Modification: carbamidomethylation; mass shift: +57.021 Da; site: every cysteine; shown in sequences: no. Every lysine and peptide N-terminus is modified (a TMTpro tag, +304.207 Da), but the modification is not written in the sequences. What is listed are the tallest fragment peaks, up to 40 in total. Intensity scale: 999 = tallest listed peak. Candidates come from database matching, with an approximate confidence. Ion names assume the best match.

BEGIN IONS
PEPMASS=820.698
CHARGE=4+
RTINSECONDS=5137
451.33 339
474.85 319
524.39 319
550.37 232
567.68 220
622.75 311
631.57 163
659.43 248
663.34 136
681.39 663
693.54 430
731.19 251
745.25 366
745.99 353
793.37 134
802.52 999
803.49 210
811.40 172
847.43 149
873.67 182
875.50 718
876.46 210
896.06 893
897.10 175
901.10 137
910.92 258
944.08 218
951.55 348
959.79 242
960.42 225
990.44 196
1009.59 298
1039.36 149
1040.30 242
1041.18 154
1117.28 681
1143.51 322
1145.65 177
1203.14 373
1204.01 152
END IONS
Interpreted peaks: y1 (451.33), b5++ (474.85), b6++ (524.39), y2 (550.37), b7++ (567.68), y3 (663.34), b9++ (681.39), b10++ (745.25), b4-H2O (793.37), b4 (811.40), y13++ (847.43), y5 (875.50), y5 isotope (876.46), y14++ (896.06), y15++ (960.42), y6 or b15++ (990.44), y16++ (1009.59), b16++ (1039.36), y18++ (1117.28), b18++ (1145.65), b19++ (1203.14)
Possible sequences: {"DYIDHVSQVQPVDGVVLVDPDLVK with a sodium ion in place of a proton (+21.982 Da) (unlocalised)": "90%"}
Source protein: S-arrestin (SAG, P10523)
Organism: Homo sapiens
Neutral mass: 3278.763 Da

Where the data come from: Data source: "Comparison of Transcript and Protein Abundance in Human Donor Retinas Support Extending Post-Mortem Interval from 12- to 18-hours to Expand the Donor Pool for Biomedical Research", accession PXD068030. Sample species: Homo sapiens. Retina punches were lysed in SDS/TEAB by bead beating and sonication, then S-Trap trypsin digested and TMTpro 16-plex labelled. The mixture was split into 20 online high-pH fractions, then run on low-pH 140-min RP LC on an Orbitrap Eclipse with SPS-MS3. Conditions of this sample: material: retina (macular punch inferior to fovea); mixed in multiplex: post-mortem interval 12 h and 18 h, 7 donors; fraction: high pH fraction 25% acetonitrile. The protease here was trypsin. Which instrument and fragmentation? Orbitrap Eclipse and CID. The fragment scans are low resolution (about ±0.5 m/z).